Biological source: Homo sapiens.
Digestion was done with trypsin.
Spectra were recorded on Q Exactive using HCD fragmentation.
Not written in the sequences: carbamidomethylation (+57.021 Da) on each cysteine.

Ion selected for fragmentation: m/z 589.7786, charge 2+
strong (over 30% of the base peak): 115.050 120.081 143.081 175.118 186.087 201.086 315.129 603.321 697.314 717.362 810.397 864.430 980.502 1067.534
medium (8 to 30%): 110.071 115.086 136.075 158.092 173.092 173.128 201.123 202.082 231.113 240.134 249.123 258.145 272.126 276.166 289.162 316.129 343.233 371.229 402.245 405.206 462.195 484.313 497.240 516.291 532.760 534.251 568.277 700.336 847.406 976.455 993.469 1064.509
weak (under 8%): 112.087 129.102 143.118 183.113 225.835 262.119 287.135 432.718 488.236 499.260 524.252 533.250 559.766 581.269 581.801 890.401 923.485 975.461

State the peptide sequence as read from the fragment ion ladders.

The precursor ion at m/z 589.7786 carries charge 2+, so its neutral mass is 1177.543 Da.

y series | from C-terminus | start H2O + H+ (19.018):
y1 175.118: +156.100 = R
y2 289.162: +114.044 = N
y3 402.245: +113.083 = L/I
y4 516.291: +114.046 = N
y5 603.321: +87.030 = S
y6 717.362: +114.041 = N
y7 864.430: +147.068 = F
y8 993.469: +129.039 = E
y9 1064.509: +71.040 = A
Step from the last y ion to MH+: 114.04 = possibly N, or G + G

From a start of one proton (1.007), the b ions read from the N-terminal end:
b(n) 115.050: +114.043 = possibly N, or G + G
b(n) 186.087: +71.037 = A
b(n) 315.129: +129.042 = E
b(n) 462.195: +147.066 = F
b(n) 890.401: +428.206 = a stretch of undetermined residues
MH+ - H2O - last b ion: 270.14 = a gap, perhaps N + R

From these steps alone: [114.043]AEFNSNLNR. Mass does not tell L from I, so L stands for either.

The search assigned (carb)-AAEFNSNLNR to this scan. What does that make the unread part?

(carb)-A weighs 114.043, for the gap of 114.043.
Total: 1177.548 Da calculated, 1177.543 Da from the precursor.

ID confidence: highly likely
Peak labels:
mz,ion
175.118,y1
289.162,y2
402.245,y3
516.291,y4
603.321,y5
717.362,y6
864.430,y7
432.718,y7++
993.469,y8
497.240,y8++
1064.509,y9
532.760,y9++
115.050,b1
186.087,b2
315.129,b3
462.195,b4
890.401,b8
499.260,y4-NH3
700.336,y6-NH3
847.406,y7-NH3
975.461,y8-H2O
976.455,y8-NH3
488.236,y8-H2O++
158.092,a2
287.135,a3
581.269,prec-NH3++
173.092,int(AE-CO)
201.086,int(AE)
202.082,int(NS)
262.119,int(FN)
112.087,imm. R-NH3
120.081,imm. F